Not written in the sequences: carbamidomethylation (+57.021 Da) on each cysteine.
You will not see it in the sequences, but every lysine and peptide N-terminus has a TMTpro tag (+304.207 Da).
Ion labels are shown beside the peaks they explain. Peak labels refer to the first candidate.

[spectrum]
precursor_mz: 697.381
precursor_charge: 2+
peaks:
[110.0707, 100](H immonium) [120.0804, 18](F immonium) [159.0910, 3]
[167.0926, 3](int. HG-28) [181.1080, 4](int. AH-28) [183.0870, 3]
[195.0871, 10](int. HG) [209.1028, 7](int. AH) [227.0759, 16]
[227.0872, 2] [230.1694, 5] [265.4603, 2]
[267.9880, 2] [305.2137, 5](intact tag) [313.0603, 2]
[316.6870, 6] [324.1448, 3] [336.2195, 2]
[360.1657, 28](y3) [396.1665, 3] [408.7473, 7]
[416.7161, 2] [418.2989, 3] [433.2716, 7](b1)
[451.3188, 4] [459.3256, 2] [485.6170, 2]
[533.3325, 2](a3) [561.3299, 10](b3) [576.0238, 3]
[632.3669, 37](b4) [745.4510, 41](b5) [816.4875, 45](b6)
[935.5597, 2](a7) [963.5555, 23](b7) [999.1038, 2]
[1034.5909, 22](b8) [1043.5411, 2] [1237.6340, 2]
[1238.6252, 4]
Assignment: QGAALAFAHGF
Confidence: 0.99
Also possible: n/a
Formula: C59[13C]7H97N15[15N]2O16 | Calculated mass: 1392.7475 Da | Intensity explained: 81% | Backbone bonds with an ion: 7 of 10 | Observed mass: 1392.747 Da | Cleavage: one end was not made by the enzyme | Order not shown by the fragments: G2-A3, H9-F11

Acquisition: Peptides were generated by digestion with trypsin. The mass spectrometer was Orbitrap Exploris 480. Peaks come from MaxQuant's processed lists, in which most multiply charged fragments are given as 1+.